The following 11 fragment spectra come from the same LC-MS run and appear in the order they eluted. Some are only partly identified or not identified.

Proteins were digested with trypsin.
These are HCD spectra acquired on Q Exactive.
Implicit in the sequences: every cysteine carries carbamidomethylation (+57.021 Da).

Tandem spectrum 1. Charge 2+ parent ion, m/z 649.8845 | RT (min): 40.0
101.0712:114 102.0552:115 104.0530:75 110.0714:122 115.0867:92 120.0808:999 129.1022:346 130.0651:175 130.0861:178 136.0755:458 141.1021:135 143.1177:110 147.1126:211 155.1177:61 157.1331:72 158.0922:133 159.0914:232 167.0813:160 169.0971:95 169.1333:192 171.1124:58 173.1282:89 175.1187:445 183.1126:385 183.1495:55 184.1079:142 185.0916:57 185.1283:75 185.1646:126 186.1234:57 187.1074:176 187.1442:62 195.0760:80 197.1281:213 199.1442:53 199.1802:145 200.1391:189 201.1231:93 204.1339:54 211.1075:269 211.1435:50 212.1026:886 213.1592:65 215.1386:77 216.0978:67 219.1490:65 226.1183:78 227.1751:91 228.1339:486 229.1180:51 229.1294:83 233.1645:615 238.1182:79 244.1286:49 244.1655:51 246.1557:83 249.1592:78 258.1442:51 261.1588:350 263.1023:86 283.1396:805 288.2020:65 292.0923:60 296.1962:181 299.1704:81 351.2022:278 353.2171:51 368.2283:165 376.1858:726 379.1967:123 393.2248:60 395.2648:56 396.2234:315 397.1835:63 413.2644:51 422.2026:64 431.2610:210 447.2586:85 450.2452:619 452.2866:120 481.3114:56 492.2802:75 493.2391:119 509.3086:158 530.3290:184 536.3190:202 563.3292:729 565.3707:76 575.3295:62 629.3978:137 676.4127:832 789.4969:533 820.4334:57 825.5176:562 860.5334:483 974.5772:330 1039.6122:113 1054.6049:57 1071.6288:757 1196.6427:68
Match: INPNALLIGFGR(+14.02) (prob. 50%) / none of these (prob. 50%)
Interpreted peaks: {"y2 +GR(+14.02)": 246.1557, "y3 +F": 393.2248, "y4 +G": 450.2452, "y5 +I": 563.3292, "y6 +L": 676.4127, "y7 +L": 789.4969, "y8 +A": 860.5334, "y9 +N": 974.5772, "y10 +P": 1071.6288, "y10²⁺": 536.3190, "b2 +IN": 228.1339, "y2-NH3": 229.1294, "y10-NH3": 1054.6049, "b2-NH3": 211.1075, "b4-NH3": 422.2026, "b5-NH3": 493.2391, "a2": 200.1391, "internal PNA": 283.1396, "internal NAL": 299.1704, "internal PNAL": 396.2234, "internal NPNA": 397.1835, "internal PNALL": 509.3086, "F immonium": 120.0808}

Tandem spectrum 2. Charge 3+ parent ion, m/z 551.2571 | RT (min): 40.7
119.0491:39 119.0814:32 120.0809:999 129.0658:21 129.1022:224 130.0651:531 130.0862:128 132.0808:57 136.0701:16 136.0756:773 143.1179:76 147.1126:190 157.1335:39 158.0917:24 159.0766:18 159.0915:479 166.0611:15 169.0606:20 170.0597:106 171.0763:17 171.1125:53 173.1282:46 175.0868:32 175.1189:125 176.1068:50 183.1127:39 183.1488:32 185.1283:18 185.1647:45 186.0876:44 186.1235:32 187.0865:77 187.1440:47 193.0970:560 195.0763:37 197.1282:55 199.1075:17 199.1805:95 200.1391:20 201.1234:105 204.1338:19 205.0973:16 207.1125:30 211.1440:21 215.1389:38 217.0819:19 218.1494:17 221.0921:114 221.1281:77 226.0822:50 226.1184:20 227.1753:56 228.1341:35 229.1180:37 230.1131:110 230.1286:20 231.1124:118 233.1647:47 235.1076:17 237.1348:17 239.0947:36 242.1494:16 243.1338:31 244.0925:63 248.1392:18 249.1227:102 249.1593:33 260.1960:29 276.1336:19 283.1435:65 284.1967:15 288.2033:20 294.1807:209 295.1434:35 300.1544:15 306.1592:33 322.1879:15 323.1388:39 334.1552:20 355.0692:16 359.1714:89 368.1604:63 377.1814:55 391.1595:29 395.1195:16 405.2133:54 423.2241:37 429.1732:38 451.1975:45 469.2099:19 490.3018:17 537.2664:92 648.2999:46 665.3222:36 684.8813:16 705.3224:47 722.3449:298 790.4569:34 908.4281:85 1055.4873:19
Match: GYFTQFWGQNQ(+0.98)FK (prob. 80%) / GYFTQFWGQN(+0.98)QFK (prob. 20%)
Interpreted peaks, assuming the first: {"y1 +K": 147.1126, "y2 +F": 294.1807, "y3 +Q(+0.98)": 423.2241, "y4 +N": 537.2664, "y5 +Q": 665.3222, "y6 +G": 722.3449, "y7 +W": 908.4281, "y8 +F": 1055.4873, "b2 +GY": 221.0921, "b3 +F": 368.1604, "b4 +T": 469.2099, "y1-H2O": 129.1022, "y1-NH3": 130.0862, "y3-H2O": 405.2133, "y5-NH3": 648.2999, "y6-NH3": 705.3224, "b4-H2O": 451.1975, "a2": 193.0970, "internal GQ-CO": 158.0917, "internal GQ": 186.0876, "internal FT-CO": 221.1281, "internal TQ": 230.1131, "internal FT-H2O": 231.1124, "internal NQ(+0.98)": 244.0925, "internal QF-CO": 248.1392, "internal FT": 249.1227, "internal QF": 276.1336, "internal FW-CO": 306.1592, "internal FW": 334.1552, "internal FTQ-H2O": 359.1714, "internal FTQ": 377.1814, "internal NQ(+0.98)F": 391.1595, "internal GQNQ(+0.98)": 429.1732, "F immonium": 120.0809, "Y immonium": 136.0756, "W immonium": 159.0915}

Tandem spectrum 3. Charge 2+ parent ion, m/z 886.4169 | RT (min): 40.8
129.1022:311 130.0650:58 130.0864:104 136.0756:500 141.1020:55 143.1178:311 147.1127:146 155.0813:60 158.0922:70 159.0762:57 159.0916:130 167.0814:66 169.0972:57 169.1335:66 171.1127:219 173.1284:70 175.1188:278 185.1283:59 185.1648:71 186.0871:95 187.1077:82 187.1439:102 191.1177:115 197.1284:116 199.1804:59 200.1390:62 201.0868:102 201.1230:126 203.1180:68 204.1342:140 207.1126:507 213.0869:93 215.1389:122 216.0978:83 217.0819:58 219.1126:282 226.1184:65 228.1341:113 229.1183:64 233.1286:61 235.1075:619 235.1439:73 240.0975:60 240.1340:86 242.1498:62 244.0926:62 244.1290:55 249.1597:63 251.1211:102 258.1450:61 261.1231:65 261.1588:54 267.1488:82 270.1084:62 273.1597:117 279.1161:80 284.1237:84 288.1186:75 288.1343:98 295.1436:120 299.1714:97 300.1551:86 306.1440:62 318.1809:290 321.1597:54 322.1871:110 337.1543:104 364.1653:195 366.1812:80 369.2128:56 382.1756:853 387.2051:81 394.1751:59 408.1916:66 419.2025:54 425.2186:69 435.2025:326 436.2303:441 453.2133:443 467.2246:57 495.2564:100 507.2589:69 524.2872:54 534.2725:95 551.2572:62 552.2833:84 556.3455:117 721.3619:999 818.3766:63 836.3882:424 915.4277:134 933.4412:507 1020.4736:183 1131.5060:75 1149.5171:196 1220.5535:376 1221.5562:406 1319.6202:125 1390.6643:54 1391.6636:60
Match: SFFAVAESPN(+0.98)GIDNFR (prob. 99%)
Bonds covered: 13 of 15
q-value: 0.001
Interpreted peaks: {"y1 +R": 175.1188, "y2 +F": 322.1871, "y3 +N": 436.2303, "y4 +D": 551.2572, "y6 +GI": 721.3619, "y7 +N(+0.98)": 836.3882, "y8 +P": 933.4412, "y8²⁺": 467.2246, "y9 +S": 1020.4736, "y10 +E": 1149.5171, "y11 +A": 1220.5535, "y12 +V": 1319.6202, "y13 +A": 1390.6643, "b2 +SF": 235.1075, "b3 +F": 382.1756, "b4 +A": 453.2133, "b5 +V": 552.2833, "y1-NH3": 158.0922, "y3-NH3": 419.2025, "y7-H2O": 818.3766, "y8-H2O": 915.4277, "y10-H2O": 1131.5060, "b3-H2O": 364.1653, "b4-H2O": 435.2025, "b5-H2O": 534.2725, "a2": 207.1126, "a4": 425.2186, "a5": 524.2872, "internal AV-CO": 143.1178, "internal AV": 171.1127, "internal FA-CO": 191.1177, "internal AE": 201.0868, "internal ID-CO": 201.1230, "internal PN(+0.98)": 213.0869, "internal ES": 217.0819, "internal FA": 219.1126, "internal ID": 229.1183, "internal AVA": 242.1498, "internal FF-CO": 267.1488, "internal PN(+0.98)G": 270.1084, "internal AES": 288.1186, "internal FF": 295.1436, "internal VAE": 300.1551, "internal FAV": 318.1809, "internal FFA": 366.1812, "y11 M+1": 1221.5562, "y13 M+1": 1391.6636}

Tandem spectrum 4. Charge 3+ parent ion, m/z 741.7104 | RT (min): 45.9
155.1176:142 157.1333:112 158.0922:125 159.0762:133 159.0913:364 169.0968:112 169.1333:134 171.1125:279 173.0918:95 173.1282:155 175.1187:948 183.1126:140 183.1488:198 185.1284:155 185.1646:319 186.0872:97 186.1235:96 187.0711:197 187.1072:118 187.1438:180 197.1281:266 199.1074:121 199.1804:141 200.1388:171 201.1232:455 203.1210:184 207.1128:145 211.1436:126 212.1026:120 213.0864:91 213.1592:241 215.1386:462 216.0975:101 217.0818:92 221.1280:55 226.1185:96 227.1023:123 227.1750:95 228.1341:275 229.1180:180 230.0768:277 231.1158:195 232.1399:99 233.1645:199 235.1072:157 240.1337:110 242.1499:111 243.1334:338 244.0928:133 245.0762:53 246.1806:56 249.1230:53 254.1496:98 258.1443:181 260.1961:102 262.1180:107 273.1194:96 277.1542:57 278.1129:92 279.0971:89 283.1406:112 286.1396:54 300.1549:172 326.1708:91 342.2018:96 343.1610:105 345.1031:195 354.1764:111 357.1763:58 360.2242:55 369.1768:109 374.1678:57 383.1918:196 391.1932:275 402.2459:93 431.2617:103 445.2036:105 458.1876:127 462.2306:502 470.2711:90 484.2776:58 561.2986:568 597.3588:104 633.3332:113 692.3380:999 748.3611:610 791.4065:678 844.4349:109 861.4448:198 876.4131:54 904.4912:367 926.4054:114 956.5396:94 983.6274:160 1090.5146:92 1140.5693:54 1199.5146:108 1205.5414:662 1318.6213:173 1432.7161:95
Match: VRDVYDINDDILVMVATDR via the M+1 peak (prob. 50%) / VRDVYDINDDLLVMVATDR via the M+1 peak (prob. 50%)
Interpreted peaks, assuming the first: {"y1 +R": 175.1187, "y3 +TD": 391.1932, "y4 +A": 462.2306, "y5 +V": 561.2986, "y6 +M": 692.3380, "y7 +V": 791.4065, "y8 +L": 904.4912, "b4": 470.2711, "b5 +Y": 633.3332, "b6 +D": 748.3611, "b7 +I": 861.4448, "b9 +ND": 1090.5146, "b10 +D": 1205.5414, "b11 +I": 1318.6213, "y1-NH3": 158.0922, "y2-NH3": 273.1194, "y3-NH3": 374.1678, "y4-NH3": 445.2036, "b3-NH3": 354.1764, "internal DIL": 342.2018, "internal DIN": 343.1610, "internal NDD": 345.1031, "internal DIND": 458.1876}

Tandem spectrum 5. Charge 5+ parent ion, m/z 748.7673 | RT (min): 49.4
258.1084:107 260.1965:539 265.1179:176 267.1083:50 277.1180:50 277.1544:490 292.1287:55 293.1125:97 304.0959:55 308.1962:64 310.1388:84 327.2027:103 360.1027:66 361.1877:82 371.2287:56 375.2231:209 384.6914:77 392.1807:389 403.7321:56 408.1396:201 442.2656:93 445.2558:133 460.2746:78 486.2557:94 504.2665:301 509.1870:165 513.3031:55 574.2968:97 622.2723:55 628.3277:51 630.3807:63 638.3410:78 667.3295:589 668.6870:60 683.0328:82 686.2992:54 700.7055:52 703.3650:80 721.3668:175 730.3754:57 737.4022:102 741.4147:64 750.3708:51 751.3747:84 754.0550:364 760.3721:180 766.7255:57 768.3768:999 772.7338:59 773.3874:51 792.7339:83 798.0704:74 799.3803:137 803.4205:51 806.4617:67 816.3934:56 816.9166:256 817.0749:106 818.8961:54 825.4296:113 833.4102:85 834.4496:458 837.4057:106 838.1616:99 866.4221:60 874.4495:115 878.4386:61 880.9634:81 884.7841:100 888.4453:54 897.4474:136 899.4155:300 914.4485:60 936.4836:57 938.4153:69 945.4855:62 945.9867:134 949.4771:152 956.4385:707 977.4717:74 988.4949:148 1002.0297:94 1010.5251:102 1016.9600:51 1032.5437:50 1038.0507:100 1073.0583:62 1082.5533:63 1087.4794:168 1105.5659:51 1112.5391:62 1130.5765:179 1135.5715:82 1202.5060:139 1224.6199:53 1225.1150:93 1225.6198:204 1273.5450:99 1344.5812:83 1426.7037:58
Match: YLDPPLHEFLPTKDEDIKELAADMGMTYEDLK via the M+2 peak (prob. 99%)
Bonds covered: 16 of 31
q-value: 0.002
Interpreted peaks: {"y2 +LK": 260.1965, "y3 +D": 375.2231, "y4 +E": 504.2665, "y5 +Y": 667.3295, "y6 +T": 768.3768, "y6²⁺": 384.6914, "y7 +M": 899.4155, "y8 +G": 956.4385, "y9 +M": 1087.4794, "y10 +D": 1202.5060, "y11 +A": 1273.5450, "y12 +A": 1344.5812, "y16²⁺": 914.4485, "b2 +YL": 277.1544, "b3 +D": 392.1807, "b9": 1112.5391, "b10 +L": 1225.6198, "y4-H2O": 486.2557, "y6-H2O": 750.3708, "b12-H2O²⁺": 703.3650, "b21-NH3²⁺": 1224.6199, "internal AAD": 258.1084, "internal TY": 265.1179, "internal HE": 267.1083, "internal EF": 277.1180, "internal YE": 293.1125, "internal DMG": 304.0959, "internal PPL": 308.1962, "internal DPP": 310.1388, "internal PTK": 327.2027, "internal DED": 360.1027, "internal IKE": 371.2287, "internal YED": 408.1396, "internal KELA": 442.2656, "internal PPLH": 445.2558, "internal TYED": 509.1870, "internal PPLHE": 574.2968, "internal PTKDED": 686.2992, "internal PPLHEF": 721.3668, "internal PLHEFL": 737.4022, "y6-H2O M+1": 751.3747, "b21-NH3²⁺ M+1": 1225.1150}

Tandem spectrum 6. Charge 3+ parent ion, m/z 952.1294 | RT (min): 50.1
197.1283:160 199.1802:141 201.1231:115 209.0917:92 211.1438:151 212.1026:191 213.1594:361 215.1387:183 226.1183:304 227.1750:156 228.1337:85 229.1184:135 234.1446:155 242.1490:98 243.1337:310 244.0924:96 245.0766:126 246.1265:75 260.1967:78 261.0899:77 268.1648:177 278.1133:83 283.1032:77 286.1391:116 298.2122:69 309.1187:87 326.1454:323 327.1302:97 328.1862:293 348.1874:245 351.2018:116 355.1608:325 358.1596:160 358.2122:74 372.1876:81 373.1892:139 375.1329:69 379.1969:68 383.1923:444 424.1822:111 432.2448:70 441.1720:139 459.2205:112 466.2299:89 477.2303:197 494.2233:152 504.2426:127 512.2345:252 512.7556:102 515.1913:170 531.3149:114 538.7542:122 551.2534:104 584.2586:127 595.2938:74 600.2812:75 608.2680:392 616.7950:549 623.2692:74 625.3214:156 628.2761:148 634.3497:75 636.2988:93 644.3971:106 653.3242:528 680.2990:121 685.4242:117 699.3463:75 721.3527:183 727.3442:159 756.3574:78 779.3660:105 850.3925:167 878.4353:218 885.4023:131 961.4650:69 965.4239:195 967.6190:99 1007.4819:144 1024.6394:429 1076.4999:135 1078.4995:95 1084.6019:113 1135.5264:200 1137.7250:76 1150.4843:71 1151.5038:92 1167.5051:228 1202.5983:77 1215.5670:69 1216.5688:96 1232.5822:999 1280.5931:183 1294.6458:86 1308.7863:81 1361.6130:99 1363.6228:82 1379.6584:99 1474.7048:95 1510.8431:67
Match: VLDPNNPQECLVLEPGLDEIMENSK via the M+1 peak (prob. 99%)
Bonds covered: 19 of 24
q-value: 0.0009
Interpreted peaks: {"y2 +SK": 234.1446, "y3 +N": 348.1874, "y4 +E": 477.2303, "y5 +M": 608.2680, "y6 +I": 721.3527, "y7 +E": 850.3925, "y8 +D": 965.4239, "y9 +L": 1078.4995, "y10 +G": 1135.5264, "y11 +P": 1232.5822, "y11²⁺": 616.7950, "y12 +E": 1361.6130, "y13 +L": 1474.7048, "b2 +VL": 213.1594, "b3 +D": 328.1862, "b6 +PNN": 653.3242, "b8 +PQ": 878.4353, "b9 +E": 1007.4819, "b10 +C": 1167.5051, "b11 +L": 1280.5931, "b12 +V": 1379.6584, "y4-H2O": 459.2205, "b6-NH3": 636.2988, "b10-NH3": 1150.4843, "internal PGL": 268.1648, "internal GLD": 286.1391, "internal PNN": 326.1454, "internal DPN": 327.1302, "internal PQE": 355.1608, "internal LDE": 358.1596, "internal CLV": 373.1892, "internal MEN": 375.1329, "internal PGLD": 383.1923, "internal DPNN": 441.1720, "internal PGLDE": 512.2345, "internal PQEC": 515.1913, "internal PNNPQ": 551.2534, "internal PGLDEI": 625.3214, "internal PQECL": 628.2761, "internal PNNPQE": 680.2990, "internal PQECLV": 727.3442}

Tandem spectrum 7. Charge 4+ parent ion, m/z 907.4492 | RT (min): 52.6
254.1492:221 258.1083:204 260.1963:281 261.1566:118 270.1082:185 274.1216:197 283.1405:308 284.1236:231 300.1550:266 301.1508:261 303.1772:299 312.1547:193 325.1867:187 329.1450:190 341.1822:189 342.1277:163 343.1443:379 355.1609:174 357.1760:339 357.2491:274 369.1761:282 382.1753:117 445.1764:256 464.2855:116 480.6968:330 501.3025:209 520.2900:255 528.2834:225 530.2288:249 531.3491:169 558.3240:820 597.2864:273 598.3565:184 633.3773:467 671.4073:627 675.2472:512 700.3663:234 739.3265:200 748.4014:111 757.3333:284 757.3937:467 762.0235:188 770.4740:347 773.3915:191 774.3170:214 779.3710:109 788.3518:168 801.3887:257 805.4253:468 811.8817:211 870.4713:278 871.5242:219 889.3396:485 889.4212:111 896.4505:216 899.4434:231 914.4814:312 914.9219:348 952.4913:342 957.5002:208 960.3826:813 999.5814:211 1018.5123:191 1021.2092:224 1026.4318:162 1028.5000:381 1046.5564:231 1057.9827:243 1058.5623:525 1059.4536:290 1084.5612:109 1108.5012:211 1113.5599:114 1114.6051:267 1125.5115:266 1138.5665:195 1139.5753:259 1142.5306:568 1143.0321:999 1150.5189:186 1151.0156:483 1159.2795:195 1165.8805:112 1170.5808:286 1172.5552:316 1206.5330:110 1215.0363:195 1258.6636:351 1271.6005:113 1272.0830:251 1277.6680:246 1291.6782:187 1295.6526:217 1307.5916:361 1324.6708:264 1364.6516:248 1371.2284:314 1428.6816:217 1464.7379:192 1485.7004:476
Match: AASAACLGVLAEQVPNMICASADLSNSDKTDGFLK via the M+2 peak (prob. 55%) / none of these (prob. 45%)
Interpreted peaks: {"y2 +LK": 260.1963, "y4 +GF": 464.2855, "y12": 1324.6708, "y17²⁺": 914.9219, "y21²⁺": 1142.5306, "y21³⁺": 762.0235, "b4": 301.1508, "b9": 801.3887, "b10 +L": 914.4814, "y11-H2O²⁺": 597.2864, "b4-H2O": 283.1405, "a9": 773.3915, "y21²⁺ M+1": 1143.0321}

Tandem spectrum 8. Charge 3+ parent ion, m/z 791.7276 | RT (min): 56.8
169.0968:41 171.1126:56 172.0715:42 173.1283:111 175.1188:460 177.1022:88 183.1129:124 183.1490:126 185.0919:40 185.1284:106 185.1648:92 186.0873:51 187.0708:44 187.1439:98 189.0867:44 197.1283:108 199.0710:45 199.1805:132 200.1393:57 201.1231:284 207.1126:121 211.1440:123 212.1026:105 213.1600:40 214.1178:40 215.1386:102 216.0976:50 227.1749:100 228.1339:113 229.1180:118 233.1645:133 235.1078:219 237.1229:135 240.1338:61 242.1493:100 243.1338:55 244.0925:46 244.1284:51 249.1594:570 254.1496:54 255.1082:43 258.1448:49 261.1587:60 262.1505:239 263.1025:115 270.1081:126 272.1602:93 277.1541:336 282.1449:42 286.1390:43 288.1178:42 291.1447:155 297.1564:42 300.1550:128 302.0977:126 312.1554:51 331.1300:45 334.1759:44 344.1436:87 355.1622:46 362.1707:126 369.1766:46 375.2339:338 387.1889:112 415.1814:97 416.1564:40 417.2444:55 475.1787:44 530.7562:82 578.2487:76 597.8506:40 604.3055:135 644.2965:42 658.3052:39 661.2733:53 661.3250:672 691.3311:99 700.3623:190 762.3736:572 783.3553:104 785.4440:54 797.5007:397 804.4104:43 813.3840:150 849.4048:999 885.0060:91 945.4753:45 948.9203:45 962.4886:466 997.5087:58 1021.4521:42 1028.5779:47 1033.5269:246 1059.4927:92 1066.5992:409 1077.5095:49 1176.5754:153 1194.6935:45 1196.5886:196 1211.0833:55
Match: YLIDDALESGVYALSTGNDISR via the M+1 peak (prob. 99%)
Bonds covered: 14 of 21
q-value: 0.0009
Interpreted peaks: {"y1 +R": 175.1188, "y2 +S": 262.1505, "y3 +I": 375.2339, "y5 +ND": 604.3055, "y6 +G": 661.3250, "y7 +T": 762.3736, "y8 +S": 849.4048, "y9 +L": 962.4886, "y10 +A": 1033.5269, "y11 +Y": 1196.5886, "b2 +YL": 277.1541, "b6": 691.3311, "b7 +L": 804.4104, "b10 +ESG": 1077.5095, "b11 +V": 1176.5754, "y4-NH3²⁺": 237.1229, "y6-NH3": 644.2965, "b10-H2O": 1059.4927, "a2": 249.1594, "internal GN": 172.0715, "internal LS-CO": 173.1283, "internal LS-H2O": 183.1129, "internal AL": 185.1284, "internal DA": 187.0708, "internal ST": 189.0867, "internal LI-CO": 199.1805, "internal LS": 201.1231, "internal YA-CO": 207.1126, "internal LE-CO": 215.1386, "internal LI": 227.1749, "internal ID": 229.1180, "internal YA": 235.1078, "internal LE": 243.1338, "internal SGV": 244.1284, "internal ALS-H2O": 254.1496, "internal ALS": 272.1602, "internal DAL": 300.1550, "internal DDA": 302.0977, "internal VYA": 334.1759, "internal IDD": 344.1436, "internal LESG": 387.1889, "internal IDDA": 415.1814}

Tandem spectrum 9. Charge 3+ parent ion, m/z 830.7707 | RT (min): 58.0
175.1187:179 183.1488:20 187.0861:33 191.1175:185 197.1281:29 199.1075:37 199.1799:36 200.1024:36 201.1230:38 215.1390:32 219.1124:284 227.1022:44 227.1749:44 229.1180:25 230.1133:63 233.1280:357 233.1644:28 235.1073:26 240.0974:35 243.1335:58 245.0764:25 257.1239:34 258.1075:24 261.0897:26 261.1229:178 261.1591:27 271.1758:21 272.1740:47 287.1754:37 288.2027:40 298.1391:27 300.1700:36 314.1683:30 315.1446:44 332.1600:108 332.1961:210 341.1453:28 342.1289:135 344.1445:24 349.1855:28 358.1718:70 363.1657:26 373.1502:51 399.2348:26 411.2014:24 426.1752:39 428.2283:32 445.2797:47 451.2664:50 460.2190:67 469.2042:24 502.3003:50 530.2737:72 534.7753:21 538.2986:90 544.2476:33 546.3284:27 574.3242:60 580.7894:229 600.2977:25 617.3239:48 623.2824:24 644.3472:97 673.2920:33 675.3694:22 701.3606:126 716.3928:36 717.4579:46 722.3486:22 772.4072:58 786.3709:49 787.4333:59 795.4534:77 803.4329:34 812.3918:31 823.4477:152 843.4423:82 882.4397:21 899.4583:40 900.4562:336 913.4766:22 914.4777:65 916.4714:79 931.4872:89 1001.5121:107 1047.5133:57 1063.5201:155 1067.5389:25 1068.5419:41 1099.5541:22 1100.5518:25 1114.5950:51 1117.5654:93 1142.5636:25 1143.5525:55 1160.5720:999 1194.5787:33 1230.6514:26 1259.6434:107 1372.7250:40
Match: AFILETQQWLVPYAQYSYLR via the M+1 peak (prob. 99%)
Bonds covered: 17 of 19
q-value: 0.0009
Interpreted peaks: {"y1 +R": 175.1187, "y2 +L": 288.2027, "y3 +Y": 451.2664, "y4 +S": 538.2986, "y5 +Y": 701.3606, "y7 +AQ": 900.4562, "y8 +Y": 1063.5201, "y9 +P": 1160.5720, "y9²⁺": 580.7894, "y10 +V": 1259.6434, "y11 +L": 1372.7250, "b2 +AF": 219.1124, "b3 +I": 332.1961, "b4 +L": 445.2797, "b5 +E": 574.3242, "b6 +T": 675.3694, "b7 +Q": 803.4329, "b8 +Q": 931.4872, "b9 +W": 1117.5654, "b10 +L": 1230.6514, "y2-NH3": 271.1758, "y6-NH3": 812.3918, "y7-H2O": 882.4397, "y9-H2O": 1142.5636, "y9-NH3": 1143.5525, "y14-NH3²⁺": 899.4583, "b8-H2O": 913.4766, "b9-H2O": 1099.5541, "a2": 191.1175, "a5": 546.3284, "internal VP": 197.1281, "internal IL-CO": 199.1799, "internal AQ": 200.1024, "internal LE-CO": 215.1390, "internal IL": 227.1749, "internal TQ": 230.1133, "internal PY-CO": 233.1280, "internal FI-CO": 233.1644, "internal YA": 235.1073, "internal LE": 243.1335, "internal QQ": 257.1239, "internal PY": 261.1229, "internal FI": 261.1591, "internal WL-CO": 272.1740, "internal WL": 300.1700, "internal QW": 315.1446, "internal PYA": 332.1600, "internal TQQ": 358.1718, "internal YAQ": 363.1657, "internal QWL": 428.2283, "internal PYAQ": 460.2190, "internal TQQW": 544.2476, "internal PYAQY": 623.2824, "b8-H2O M+1": 914.4777, "b9-H2O M+1": 1100.5518}

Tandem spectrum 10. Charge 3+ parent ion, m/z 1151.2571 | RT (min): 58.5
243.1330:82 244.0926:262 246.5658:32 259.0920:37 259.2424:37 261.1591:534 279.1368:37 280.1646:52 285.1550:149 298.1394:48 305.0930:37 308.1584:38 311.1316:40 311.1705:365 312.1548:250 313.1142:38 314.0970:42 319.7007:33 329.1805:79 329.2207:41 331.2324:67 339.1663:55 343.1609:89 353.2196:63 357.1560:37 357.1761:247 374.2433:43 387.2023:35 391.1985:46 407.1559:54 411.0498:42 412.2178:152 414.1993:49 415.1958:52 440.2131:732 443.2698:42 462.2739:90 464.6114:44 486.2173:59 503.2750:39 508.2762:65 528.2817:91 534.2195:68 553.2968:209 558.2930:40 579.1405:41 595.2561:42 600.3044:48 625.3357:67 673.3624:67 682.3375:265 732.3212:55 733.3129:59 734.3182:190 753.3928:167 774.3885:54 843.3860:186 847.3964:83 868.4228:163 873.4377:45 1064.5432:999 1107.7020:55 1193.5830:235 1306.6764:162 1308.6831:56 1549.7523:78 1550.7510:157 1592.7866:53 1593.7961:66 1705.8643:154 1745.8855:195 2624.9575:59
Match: FLLGNLNDFKDTDVLPVNELEPVDQYMLAK via the M+1 peak (prob. 90%)
Bonds covered: 13 of 29
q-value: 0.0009
Interpreted peaks: {"y3 +LAK": 331.2324, "y4 +M": 462.2739, "y5 +Y": 625.3357, "y6 +Q": 753.3928, "y7 +D": 868.4228, "y9 +PV": 1064.5432, "y10 +E": 1193.5830, "y11 +L": 1306.6764, "y13 +NE": 1549.7523, "y15 +PV": 1745.8855, "y15²⁺": 873.4377, "b2 +FL": 261.1591, "b3 +L": 374.2433, "b14": 1592.7866, "b15 +L": 1705.8643, "b5-NH3": 528.2817, "internal LGN": 285.1550, "internal PVN": 311.1705, "internal PVD": 312.1548, "internal NEL-H2O": 339.1663, "internal LND": 343.1609, "internal NEL": 357.1761, "internal DFK": 391.1985, "internal DQY": 407.1559, "internal PVNE": 440.2131, "internal NELE": 486.2173, "internal PVNEL": 553.2968, "internal PVNELE": 682.3375, "internal PVDQYM": 734.3182, "y13 M+1": 1550.7510, "b14 M+1": 1593.7961}

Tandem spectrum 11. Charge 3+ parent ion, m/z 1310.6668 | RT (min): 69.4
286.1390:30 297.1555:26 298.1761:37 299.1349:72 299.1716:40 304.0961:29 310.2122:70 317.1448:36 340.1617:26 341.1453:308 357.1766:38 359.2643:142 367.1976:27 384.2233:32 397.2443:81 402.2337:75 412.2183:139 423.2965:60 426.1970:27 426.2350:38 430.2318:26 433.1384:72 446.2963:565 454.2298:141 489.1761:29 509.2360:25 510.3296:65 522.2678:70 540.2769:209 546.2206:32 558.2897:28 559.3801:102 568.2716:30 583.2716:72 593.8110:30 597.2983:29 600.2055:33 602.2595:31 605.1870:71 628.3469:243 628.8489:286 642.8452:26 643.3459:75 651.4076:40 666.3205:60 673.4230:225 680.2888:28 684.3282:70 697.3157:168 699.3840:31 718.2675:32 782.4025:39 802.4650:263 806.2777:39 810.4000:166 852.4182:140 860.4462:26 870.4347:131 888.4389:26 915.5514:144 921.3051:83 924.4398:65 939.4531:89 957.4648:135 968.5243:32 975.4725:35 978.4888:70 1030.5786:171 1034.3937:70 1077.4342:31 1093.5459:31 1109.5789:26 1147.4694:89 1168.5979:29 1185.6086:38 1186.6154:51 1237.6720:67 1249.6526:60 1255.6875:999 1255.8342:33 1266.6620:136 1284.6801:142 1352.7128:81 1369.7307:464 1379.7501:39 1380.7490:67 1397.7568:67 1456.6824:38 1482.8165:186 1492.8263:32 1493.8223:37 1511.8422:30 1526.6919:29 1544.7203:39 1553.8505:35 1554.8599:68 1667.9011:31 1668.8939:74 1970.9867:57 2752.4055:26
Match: GTGTIGAGSSVSPLVLIDGM(+15.99)EGDMNALNPQDIENISVLK via the M+1 peak (prob. 85%) / GTGTIGAGSSVSPLVLIDGMEGDM(+15.99)NALNPQDIENISVLK via the M+1 peak (prob. 10%)
Bonds covered: 21 of 38
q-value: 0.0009
Interpreted peaks, assuming the first: {"y3 +VLK": 359.2643, "y4 +S": 446.2963, "y5 +I": 559.3801, "y6 +N": 673.4230, "y7 +E": 802.4650, "y8 +I": 915.5514, "y9 +D": 1030.5786, "y11 +PQ": 1255.6875, "y11²⁺": 628.3469, "y12 +N": 1369.7307, "y13 +L": 1482.8165, "y14 +A": 1553.8505, "y15 +N": 1667.9011, "y18 +GDM": 1970.9867, "b4": 317.1448, "b5 +I": 430.2318, "b7 +GA": 558.2897, "b11": 888.4389, "b12 +S": 975.4725, "b14 +PL": 1185.6086, "b15 +V": 1284.6801, "b16 +L": 1397.7568, "y11-H2O": 1237.6720, "y12-NH3": 1352.7128, "b4-H2O": 299.1349, "b5-H2O": 412.2183, "b7-H2O": 540.2769, "b8-H2O": 597.2983, "b9-H2O": 684.3282, "b11-H2O": 870.4347, "b12-H2O": 957.4648, "b15-H2O": 1266.6620, "b16-H2O": 1379.7501, "b17-H2O": 1492.8263, "a5": 402.2337, "a11": 860.4462, "internal IDG": 286.1390, "internal SPL": 298.1761, "internal NAL": 299.1716, "internal GDM": 304.0961, "internal PLV": 310.2122, "internal NPQ": 340.1617, "internal PQD": 341.1453, "internal QDI": 357.1766, "internal VSPL": 397.2443, "internal PLVL": 423.2965, "internal EGDM": 433.1384, "internal PQDI": 454.2298, "internal PQDIE": 583.2716, "internal PLVLID": 651.4076, "internal PQDIEN": 697.3157, "y11²⁺ M+1": 628.8489, "b14 M+1": 1186.6154, "b16-H2O M+1": 1380.7490, "b17-H2O M+1": 1493.8223, "y14 M+1": 1554.8599, "y15 M+1": 1668.8939}